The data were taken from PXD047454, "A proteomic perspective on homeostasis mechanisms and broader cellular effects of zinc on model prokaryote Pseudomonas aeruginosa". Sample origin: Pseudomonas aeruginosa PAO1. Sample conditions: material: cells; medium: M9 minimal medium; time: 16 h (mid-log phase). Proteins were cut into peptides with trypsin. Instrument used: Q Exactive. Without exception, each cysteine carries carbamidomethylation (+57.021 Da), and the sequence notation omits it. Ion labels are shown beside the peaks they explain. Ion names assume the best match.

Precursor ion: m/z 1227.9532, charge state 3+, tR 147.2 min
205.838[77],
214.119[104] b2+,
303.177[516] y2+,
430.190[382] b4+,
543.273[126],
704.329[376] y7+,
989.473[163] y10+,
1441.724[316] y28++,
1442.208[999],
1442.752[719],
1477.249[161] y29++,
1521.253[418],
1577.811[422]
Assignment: VNSEVLSAPATNGDVVVVQTQDDKLIGLDAASGDQR - possible
Measured neutral mass: 3680.838 Da